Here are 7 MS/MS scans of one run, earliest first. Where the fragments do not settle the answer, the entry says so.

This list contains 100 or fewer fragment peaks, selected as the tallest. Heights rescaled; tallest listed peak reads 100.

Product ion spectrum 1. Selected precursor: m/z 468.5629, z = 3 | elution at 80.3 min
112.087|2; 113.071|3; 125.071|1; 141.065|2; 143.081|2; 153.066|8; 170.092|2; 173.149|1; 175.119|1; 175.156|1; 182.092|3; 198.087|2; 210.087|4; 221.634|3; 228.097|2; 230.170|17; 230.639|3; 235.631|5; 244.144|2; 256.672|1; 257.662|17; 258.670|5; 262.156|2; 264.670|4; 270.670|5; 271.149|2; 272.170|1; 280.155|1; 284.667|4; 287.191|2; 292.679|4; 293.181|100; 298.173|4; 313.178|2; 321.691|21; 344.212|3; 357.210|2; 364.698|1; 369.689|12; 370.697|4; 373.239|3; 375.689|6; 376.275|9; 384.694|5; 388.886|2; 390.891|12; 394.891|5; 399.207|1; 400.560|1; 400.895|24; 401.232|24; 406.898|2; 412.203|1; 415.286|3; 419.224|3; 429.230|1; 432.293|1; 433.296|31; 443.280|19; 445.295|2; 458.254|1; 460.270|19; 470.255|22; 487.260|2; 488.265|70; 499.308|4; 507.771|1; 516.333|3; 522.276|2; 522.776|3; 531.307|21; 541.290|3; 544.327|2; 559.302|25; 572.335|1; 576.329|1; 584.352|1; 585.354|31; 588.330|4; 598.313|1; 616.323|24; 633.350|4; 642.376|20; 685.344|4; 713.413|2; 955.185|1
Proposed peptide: [+229.1629]-GGSGASSRAT[+79.9663]SR at M+1 (very low, 20%); alternatively [+229.1629]-GGSGASS[+79.9663]RATSR at M+1 (very low, 5%); alternatively [+229.1629]-GGSGASSRATS[+79.9663]R at M+1 (very low, 5%)
These differ only in where the modification sits.
Peak assignments for the first candidate: R-NH3 immonium 112.087, y1 175.119, whole tag 230.170, b1 287.191, b2 344.212, a4 460.270, b4-H2O 470.255, b4 488.265, b10-H3PO4(2+) 522.276, b10-H3PO4(2+) M+1 522.776, a5 531.307, b5-H2O 541.290, b5 559.302

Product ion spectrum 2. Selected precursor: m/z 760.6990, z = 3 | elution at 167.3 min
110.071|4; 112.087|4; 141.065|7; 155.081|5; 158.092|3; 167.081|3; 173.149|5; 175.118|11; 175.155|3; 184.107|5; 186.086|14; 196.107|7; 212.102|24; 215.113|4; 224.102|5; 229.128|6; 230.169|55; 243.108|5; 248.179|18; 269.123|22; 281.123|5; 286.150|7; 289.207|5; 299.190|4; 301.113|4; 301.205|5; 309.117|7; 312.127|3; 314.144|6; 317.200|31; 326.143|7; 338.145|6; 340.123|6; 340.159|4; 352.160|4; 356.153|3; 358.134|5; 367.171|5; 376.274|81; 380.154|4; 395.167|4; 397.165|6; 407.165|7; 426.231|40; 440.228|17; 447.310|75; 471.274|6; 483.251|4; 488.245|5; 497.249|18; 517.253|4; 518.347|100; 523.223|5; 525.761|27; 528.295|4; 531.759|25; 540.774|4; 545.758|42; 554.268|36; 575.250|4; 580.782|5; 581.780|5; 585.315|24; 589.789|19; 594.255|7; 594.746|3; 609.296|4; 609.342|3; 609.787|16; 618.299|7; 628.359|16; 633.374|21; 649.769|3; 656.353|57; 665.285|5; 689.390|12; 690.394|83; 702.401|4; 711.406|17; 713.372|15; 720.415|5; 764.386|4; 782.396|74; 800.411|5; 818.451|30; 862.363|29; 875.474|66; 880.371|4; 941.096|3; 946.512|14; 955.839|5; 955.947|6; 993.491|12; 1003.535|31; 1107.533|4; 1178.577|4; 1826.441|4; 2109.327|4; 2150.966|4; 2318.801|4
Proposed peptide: [+229.1629]-SPGGGAGS[+79.9663]PNGGAGAGGAGDAAK[+229.1629] at M+1 (high, 99%)
Species: Chlamydomonas reinhardtii
Peak assignments: internal PG 155.081, internal PN-CO 184.107, internal GGA 186.086, internal PN 212.102, whole tag 230.169, internal GGGA 243.108, internal PNG 269.123, a1 289.207, internal GAGD 301.113, b1 317.200, internal PNGG 326.143, internal PGGGA 340.159, y1 376.274, y2 447.310, b3 471.274, y3 518.347, b4 528.295, b5 585.315, a6 628.359, y4 633.374, b6 656.353, y5 690.394, b7 713.372, b8-H3PO4 782.396, y7 818.451, b8-H2O 862.363, y8 875.474, b8 880.371, y9 946.512, b10-H3PO4 993.491, y10 1003.535, b12-H3PO4 1107.533, b13-H3PO4 1178.577

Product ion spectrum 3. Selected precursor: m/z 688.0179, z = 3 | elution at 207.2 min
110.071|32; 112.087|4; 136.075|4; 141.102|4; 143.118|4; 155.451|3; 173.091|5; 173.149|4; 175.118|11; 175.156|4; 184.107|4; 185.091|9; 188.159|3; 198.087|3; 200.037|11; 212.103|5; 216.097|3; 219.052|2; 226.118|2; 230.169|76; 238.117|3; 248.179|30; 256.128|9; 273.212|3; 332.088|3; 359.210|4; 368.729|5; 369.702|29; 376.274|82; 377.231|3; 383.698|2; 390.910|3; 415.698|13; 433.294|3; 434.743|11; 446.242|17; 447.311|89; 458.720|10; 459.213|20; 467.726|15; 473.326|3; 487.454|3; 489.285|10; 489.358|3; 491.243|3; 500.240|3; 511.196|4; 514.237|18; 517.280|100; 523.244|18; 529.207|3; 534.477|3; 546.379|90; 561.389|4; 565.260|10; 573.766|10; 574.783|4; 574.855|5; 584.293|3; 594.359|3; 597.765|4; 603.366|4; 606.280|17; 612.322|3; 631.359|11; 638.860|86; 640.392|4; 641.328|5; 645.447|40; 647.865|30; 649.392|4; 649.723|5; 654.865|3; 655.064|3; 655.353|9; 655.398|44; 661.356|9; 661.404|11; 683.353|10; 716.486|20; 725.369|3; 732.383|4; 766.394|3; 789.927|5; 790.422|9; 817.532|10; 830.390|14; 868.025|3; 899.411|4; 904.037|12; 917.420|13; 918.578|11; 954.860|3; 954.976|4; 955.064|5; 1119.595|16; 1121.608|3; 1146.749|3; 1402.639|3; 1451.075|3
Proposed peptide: [+229.1629]-ESAPS[+79.9663]M[+15.9949]SQTTAVVAK[+229.1629] at M+1 (fairly high, 95%); alternatively [+229.1629]-ESAPSM[+15.9949]S[+79.9663]QTTAVVAK[+229.1629] at M+1 (very low, 5%)
These differ only in where the modification sits.
Species: Chlamydomonas reinhardtii
Peak assignments for the first candidate: whole tag 230.169, internal SAP-H2O 238.117, internal SAP 256.128, b1 359.210, y1 376.274, b2 446.242, y2 447.311, a3 489.285, b3 517.280, y3 546.379, y4 645.447, b5-H3PO4 683.353, y5 716.486, y6 817.532, b6-H3PO4 830.390, b7-H3PO4 917.420, y7 918.578

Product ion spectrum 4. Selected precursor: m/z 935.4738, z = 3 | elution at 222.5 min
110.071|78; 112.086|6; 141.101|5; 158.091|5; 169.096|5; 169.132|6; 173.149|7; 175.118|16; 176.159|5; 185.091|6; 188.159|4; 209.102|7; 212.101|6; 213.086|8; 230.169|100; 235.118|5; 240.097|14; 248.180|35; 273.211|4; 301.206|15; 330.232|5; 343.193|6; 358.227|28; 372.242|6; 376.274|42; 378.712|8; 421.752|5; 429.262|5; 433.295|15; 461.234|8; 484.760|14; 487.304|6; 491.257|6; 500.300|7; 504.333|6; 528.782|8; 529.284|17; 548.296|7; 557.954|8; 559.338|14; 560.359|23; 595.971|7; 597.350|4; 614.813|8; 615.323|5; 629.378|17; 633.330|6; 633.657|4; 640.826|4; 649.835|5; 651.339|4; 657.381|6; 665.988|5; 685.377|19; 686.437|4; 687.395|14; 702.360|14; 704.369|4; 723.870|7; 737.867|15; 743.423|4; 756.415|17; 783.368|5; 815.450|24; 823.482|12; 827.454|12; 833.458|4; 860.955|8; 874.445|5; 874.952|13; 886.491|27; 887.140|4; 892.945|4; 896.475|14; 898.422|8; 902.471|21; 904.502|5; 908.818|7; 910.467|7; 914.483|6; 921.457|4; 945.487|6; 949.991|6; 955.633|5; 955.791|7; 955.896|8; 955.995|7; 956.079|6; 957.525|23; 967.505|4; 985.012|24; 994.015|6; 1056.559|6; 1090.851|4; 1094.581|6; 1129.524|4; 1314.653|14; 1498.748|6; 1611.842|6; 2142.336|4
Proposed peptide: [+229.1629]-AAGAGGAAASAAGGGAAAGLHAAGAGAGS[+79.9663]GK[+229.1629] at M+2 (high, 99%)
Species: Chlamydomonas reinhardtii
Peak assignments: H immonium 110.071, whole tag 230.169, a1 273.211, b1 301.206, b2 372.242, y1 376.274, b3 429.262, y2 433.295, b4 500.300, y4-H3PO4 559.338, a7 657.381, b7 685.377, y6-H3PO4 687.395, b8 756.415, y8-H3PO4 815.450, b9 827.454, b21(2+) 874.445, b21(2+) M+1 874.952, y9-H3PO4 886.491, b10-H2O 896.475, b10 914.483, b23(2+) 945.487, y10-H3PO4 957.525, b11-H2O 967.505, b12 1056.559, y11-H3PO4 1094.581

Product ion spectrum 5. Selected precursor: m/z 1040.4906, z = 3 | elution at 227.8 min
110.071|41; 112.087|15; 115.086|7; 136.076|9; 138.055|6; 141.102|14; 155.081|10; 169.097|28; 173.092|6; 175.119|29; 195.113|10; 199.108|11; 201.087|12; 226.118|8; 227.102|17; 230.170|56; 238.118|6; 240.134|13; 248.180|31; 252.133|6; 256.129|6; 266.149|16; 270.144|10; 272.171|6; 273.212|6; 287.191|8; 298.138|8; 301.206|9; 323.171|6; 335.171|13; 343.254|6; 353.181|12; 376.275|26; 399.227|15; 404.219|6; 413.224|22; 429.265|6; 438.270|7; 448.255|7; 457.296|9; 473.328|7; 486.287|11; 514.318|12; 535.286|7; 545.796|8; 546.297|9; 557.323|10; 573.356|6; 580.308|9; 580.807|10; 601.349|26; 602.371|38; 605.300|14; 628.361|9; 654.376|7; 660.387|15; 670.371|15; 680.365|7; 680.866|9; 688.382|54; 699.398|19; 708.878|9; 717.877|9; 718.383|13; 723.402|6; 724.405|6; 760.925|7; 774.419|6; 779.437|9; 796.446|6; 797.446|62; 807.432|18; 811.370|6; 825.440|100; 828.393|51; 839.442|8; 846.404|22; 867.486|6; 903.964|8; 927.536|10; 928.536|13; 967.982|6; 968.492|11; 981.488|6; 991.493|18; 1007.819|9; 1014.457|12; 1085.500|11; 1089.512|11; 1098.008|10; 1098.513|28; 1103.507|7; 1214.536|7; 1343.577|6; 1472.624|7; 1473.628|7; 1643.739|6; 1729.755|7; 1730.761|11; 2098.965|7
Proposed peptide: [+229.1629]-GGLGSSHPPASLSGIEEEAGEPGS[+79.9663]GGTGASR at M+2 (fairly high, 95%)
Species: Chlamydomonas reinhardtii
Peak assignments: H immonium 110.071, R-NH3 immonium 112.087, y1 175.119, whole tag 230.170, internal PAS-H2O 238.118, internal PAS 256.129, internal PPA 266.149, b1 287.191, internal PPAS 353.181, b7-H2O(2+) 404.219, b7(2+) 413.224, b3 457.296, b4 514.318, b10(2+) 545.796, b10(2+) M+1 546.297, a5 573.356, b11-H2O(2+) 580.308, b11-H2O(2+) M+1 580.807, b5 601.349, y7 605.300, a6 660.387, b6-H2O 670.371, b13-H2O(2+) 680.365, b13-H2O(2+) M+1 680.866, b6 688.382, b14-H2O(2+) 708.878, b14(2+) 717.877, b14(2+) M+1 718.383, b15(2+) 774.419, a7 797.446, b7-H2O 807.432, b7 825.440, y10-H3PO4 828.393, b18(2+) 967.982, b18(2+) M+1 968.492, y12-H3PO4 1014.457, y13-H3PO4 1085.500, y24-H3PO4(2+) 1098.008, y24-H3PO4(2+) M+1 1098.513, y14-H3PO4 1214.536, y15-H3PO4 1343.577, y16-H3PO4 1472.624, y16-H3PO4 M+1 1473.628, y19-H3PO4 1729.755, y19-H3PO4 M+1 1730.761

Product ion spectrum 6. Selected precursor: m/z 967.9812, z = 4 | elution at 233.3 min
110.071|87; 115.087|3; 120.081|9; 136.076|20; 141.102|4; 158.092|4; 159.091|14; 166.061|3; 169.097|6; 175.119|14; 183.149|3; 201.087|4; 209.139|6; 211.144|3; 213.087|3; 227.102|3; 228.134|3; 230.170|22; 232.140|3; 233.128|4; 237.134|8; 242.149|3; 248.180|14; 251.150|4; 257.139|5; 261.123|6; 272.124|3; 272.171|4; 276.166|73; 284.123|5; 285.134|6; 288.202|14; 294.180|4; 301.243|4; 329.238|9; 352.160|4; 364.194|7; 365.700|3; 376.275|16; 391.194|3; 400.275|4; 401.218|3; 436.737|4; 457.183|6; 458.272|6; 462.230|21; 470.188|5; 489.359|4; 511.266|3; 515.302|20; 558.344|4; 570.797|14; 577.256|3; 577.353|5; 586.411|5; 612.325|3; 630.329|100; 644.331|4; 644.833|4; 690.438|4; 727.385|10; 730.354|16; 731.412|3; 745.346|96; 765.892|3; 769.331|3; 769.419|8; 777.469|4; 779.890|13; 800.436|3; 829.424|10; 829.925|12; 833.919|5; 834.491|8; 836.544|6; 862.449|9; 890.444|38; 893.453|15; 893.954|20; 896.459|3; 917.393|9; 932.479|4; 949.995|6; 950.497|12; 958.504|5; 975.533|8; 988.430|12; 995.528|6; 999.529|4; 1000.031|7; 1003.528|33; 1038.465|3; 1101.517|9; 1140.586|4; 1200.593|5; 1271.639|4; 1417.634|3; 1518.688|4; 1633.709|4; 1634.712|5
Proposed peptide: [+229.1629]-VADDPYIHFGDVVQLVHVDTGC[+57.0215]VLAGDPADADTR at M+2 (high, 99%)
Species: Chlamydomonas reinhardtii
Peak assignments: H immonium 110.071, F immonium 120.081, Y immonium 136.076, internal PA-CO 141.102, y1-NH3 158.092, internal PA 169.097, y1 175.119, internal VH-CO 209.139, internal DP 213.087, internal VQ 228.134, whole tag 230.170, internal PY-CO 233.128, internal VH 237.134, internal QL 242.149, internal IH 251.150, internal HF-CO 257.139, internal PY 261.123, internal GDV 272.124, y2 276.166, internal DPA 284.123, internal HF 285.134, a1 301.243, b1 329.238, internal HVD 352.160, y3 391.194, b2 400.275, internal HFGD 457.183, y4 462.230, internal PADAD 470.188, internal PYIH 511.266, b3 515.302, b8(2+) 570.797, y5 577.256, b4 630.329, b9(2+) 644.331, b9(2+) M+1 644.833, b5 727.385, b11(2+) 730.354, y7 745.346, b12(2+) 779.890, b13(2+) 829.424, b13(2+) M+1 829.925, a6 862.449, b6 890.444, b14(2+) 893.453, b14(2+) M+1 893.954, y9 917.393, b15(2+) 949.995, b15(2+) M+1 950.497, a7 975.533, y10 988.430, b16(2+) 999.529, b16(2+) M+1 1000.031, b7 1003.528, y11 1101.517, b8 1140.586, y12 1200.593, y14 1417.634, y15 1518.688, y16 1633.709, y16 M+1 1634.712

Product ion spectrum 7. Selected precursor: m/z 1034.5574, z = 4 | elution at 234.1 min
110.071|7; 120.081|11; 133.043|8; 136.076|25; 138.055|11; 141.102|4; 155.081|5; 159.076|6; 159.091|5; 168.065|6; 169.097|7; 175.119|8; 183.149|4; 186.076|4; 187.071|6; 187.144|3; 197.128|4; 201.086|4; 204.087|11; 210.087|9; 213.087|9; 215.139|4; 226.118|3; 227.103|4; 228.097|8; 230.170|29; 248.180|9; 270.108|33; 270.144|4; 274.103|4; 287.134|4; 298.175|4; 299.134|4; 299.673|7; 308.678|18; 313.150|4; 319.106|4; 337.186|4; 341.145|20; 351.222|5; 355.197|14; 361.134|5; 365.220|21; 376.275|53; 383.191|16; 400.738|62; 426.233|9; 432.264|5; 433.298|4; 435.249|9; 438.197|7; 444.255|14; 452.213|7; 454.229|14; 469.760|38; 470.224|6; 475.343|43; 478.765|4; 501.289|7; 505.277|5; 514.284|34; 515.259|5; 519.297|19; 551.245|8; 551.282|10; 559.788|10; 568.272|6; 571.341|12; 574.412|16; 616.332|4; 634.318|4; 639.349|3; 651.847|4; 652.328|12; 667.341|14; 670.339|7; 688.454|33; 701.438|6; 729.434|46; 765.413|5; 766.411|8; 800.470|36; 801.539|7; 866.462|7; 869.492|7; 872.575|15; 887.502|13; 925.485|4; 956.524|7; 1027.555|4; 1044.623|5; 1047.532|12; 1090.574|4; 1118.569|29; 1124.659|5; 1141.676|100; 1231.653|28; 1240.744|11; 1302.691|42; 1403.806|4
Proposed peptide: [+229.1629]-TTSPIASC[+57.0215]ALAPDGLSVTITLSSADAYVPGDAINVVK[+229.1629] at M+2 (high, 99%)
Peak assignments: C(cam) immonium 133.043, Y immonium 136.076, internal AP-CO 141.102, internal PG 155.081, internal AS 159.076, internal AP 169.097, internal AD 187.071, internal TI-CO 187.144, internal VP 197.128, internal PD 213.087, internal TI 215.139, whole tag 230.170, internal PDG 270.108, internal SAD 274.103, internal SPI 298.175, internal ASC[+57.0215] 319.106, internal APDG 341.145, internal SSAD 361.134, y1 376.275, internal PDGL 383.191, b2 432.264, internal PGDAI 454.229, internal PDGLS 470.224, y2 475.343, b3-H2O 501.289, b3 519.297, internal PGDAIN 568.272, y9(2+) 571.341, y3 574.412, y4 688.454, a5 701.438, b5 729.434, b6 800.470, y5 801.539, b7-H2O 869.492, y6 872.575, b7 887.502, y8 1044.623, b8 1047.532, a9 1090.574, b9 1118.569, y9-NH3 1124.659, y9 1141.676, b10 1231.653, y10 1240.744, b11 1302.691, y11 1403.806

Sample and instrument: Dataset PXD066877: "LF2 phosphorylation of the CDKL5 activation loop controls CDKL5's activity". Species sampled: Chlamydomonas reinhardtii. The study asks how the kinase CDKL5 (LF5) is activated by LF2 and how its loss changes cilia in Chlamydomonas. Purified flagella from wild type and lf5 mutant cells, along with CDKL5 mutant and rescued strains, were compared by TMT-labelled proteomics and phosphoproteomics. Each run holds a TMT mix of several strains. The digest was prepared with trypsin. Fragmentation by HCD.